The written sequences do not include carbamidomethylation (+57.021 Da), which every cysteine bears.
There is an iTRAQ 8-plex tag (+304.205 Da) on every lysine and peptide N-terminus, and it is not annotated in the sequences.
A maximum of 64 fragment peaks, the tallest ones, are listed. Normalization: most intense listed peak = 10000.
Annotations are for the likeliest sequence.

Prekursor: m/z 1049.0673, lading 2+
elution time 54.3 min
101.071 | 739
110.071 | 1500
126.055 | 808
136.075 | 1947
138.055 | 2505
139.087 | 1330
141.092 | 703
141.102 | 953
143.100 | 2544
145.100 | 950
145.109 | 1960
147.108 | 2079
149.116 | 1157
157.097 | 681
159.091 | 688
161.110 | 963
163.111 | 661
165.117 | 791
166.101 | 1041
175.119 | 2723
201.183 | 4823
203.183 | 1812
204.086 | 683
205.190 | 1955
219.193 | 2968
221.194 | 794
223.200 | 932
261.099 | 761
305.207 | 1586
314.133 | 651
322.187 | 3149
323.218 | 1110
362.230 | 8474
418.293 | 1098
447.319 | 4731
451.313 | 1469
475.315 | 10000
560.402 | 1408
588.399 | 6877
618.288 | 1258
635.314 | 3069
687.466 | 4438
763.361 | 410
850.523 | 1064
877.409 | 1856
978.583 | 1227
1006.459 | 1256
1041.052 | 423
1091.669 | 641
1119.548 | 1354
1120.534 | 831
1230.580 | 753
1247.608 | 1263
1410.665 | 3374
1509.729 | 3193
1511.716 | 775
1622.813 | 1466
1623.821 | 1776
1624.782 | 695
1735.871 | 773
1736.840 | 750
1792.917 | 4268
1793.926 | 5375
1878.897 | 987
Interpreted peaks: 175.119 y(1) | 322.187 y(2) | 635.314 y(5) | 763.361 y(6) | 877.409 y(7) | 1006.459 y(8) | 1119.548 y(9) | 1247.608 y(10) | 1410.665 y(11) | 1509.729 y(12) | 1622.813 y(13) | 1735.871 y(14) | 362.230 b(1) | 475.315 b(2) | 588.399 b(3) | 687.466 b(4) | 850.523 b(5) | 978.583 b(6) | 1091.669 b(7) | 618.288 y(5)-NH3 | 1230.580 y(10)-NH3 | 447.319 a(2) | 560.402 a(3) | 314.133 int. PSE | 101.071 imm(Q) | 136.075 imm(Y) | 1623.821 y(13) M+1
Proposed peptide: GLIVYQLENQPSEFR
Confidence: 99%
Not ruled out: n/a
Mods: only the fixed ones; Elemental formula: C88[13C]7H149N24[15N]O28; Calculated monoisotopic mass: 2096.1209 Da; Precursor error: -0.4 ppm; Matched intensity: 56%; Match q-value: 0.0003; Order not fixed by the main ion series: P11-E13

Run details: Enzyme used for proteolysis: trypsin. Instrument: Q Exactive.